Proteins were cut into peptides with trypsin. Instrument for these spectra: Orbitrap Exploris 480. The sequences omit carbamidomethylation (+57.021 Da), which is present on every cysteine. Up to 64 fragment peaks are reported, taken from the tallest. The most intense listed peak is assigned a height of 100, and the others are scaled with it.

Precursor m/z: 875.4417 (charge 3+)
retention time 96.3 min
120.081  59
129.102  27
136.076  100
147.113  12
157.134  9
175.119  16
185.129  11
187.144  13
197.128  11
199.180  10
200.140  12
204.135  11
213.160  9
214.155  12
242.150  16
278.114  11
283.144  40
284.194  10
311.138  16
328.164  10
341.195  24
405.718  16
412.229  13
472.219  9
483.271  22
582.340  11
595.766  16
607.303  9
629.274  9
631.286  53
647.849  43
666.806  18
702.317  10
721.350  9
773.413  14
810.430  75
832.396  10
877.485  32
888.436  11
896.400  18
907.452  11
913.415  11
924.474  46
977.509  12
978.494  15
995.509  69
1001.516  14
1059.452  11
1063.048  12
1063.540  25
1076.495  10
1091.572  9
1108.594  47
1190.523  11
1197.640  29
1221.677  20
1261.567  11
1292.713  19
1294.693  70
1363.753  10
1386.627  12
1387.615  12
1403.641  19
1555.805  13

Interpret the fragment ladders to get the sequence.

The 3+ precursor ion, m/z 875.4417, has neutral mass 2623.303 Da.

Starting from water plus a proton (19.018), the y series reads from the C-terminus:
y1 147.113: +128.095 = K
y2 204.135: +57.022 = G
y3 341.195: +137.060 = H
y4 412.229: +71.034 = A
y5 483.271: +71.042 = A
y6 582.340: +99.069 = V
y8 810.430: +228.090 = a gap (could be M + P, or N + N, in either order)
y9 924.474: +114.044 = N
y10 995.509: +71.035 = A
y11 1108.594: +113.085 = L/I
y12 1221.677: +113.083 = L/I
y13 1292.713: +71.036 = A
y14 1363.753: +71.040 = A
The whole peptide (MH+) lies 1260.56 above the last y ion, matching a stretch that the mass alone does not identify

The b ions, taken from the N-terminus, build up from a proton (1.007):
b2 311.138: +310.131 = a gap (could be F + Y, in either order)
b ion 629.274: +318.136 = a stretch that the mass alone does not identify
b ion 913.415: +284.141 = a gap (could be F + H, or Q + R, in either order)
b ion 1076.495: +163.080 = Y
b ion 1190.523: +114.028 = N
b ion 1261.567: +71.044 = A
b ion 1403.641: +142.074 = tentatively A + A

Reading, N- to C-terminus: [gap 310.131][gap 318.136][gap 284.141]YNAAALLAN[gap 228.090]VAAHGK (unresolved stretches are given as masses). L stands for leucine or isoleucine, which have the same mass.

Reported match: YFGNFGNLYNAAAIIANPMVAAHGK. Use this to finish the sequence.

310.131 = YF (calculated 310.132)
318.136 = GNF (calculated 318.133)
284.141 = GNL (calculated 284.148)
228.090 = PM (calculated 228.093)
The peptide's calculated mass is 2623.301 Da.

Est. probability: 99%
Assignments:
ion	m/z
immonium F	120.081
y1-H2O	129.102
immonium Y	136.076
y1	147.113
internal AI-CO	157.134
internal AI	185.129
y2	204.135
internal VAA	242.150
internal YN	278.114
a2	283.144
b2	311.138
internal NAAA	328.164
y3	341.195
y8++	405.718
y4	412.229
y5	483.271
y6	582.340
internal PMVAAH	607.303
b5	629.274
y8	810.430
b8-NH3	896.400
y9-NH3	907.452
b8	913.415
y9	924.474
y10-NH3	978.494
y10	995.509
b9-NH3	1059.452
y21-NH3++	1063.540
b9	1076.495
y11-NH3	1091.572
y11	1108.594
b10	1190.523
y12	1221.677
b11	1261.567
y13	1292.713
y14	1363.753
b13-NH3	1386.627
b13	1403.641